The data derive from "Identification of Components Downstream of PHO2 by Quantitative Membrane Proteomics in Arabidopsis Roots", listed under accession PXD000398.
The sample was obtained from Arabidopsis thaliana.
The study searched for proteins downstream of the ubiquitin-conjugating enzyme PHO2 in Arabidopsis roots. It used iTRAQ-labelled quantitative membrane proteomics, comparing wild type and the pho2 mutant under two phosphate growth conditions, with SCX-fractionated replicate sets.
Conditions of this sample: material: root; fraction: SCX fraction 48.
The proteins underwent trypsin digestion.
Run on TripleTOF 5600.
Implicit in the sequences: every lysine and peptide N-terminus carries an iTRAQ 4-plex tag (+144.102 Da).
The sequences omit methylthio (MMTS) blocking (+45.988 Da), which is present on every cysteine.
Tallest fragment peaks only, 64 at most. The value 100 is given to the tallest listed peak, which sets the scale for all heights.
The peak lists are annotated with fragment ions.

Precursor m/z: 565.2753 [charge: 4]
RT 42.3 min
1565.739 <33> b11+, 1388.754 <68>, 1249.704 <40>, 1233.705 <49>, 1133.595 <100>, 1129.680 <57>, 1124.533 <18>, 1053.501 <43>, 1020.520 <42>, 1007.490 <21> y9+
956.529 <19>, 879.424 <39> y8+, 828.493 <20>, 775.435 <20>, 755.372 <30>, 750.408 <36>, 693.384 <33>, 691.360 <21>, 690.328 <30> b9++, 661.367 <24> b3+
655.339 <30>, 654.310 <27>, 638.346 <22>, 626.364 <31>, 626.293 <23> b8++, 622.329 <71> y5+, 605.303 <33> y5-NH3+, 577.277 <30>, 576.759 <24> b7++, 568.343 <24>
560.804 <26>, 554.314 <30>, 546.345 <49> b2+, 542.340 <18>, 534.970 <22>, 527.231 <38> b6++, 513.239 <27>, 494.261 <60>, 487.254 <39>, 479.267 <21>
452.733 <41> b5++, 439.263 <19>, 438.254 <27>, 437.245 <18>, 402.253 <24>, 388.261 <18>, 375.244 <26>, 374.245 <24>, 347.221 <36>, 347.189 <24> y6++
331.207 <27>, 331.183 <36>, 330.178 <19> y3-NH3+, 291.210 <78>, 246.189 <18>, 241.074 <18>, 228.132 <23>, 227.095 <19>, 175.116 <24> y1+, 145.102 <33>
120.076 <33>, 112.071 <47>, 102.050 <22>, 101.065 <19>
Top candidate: EKDENCVVQEGAQFATR, 0.99
Molecular formula: C88[13C]6H152N26[15N]2O32S2; Cleavages seen: 10 of 16; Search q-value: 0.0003; Measured neutral mass: 2257.072 Da; Residues whose order the peaks leave open: E1-K2, E4-N5, E10-G11, Q13-T16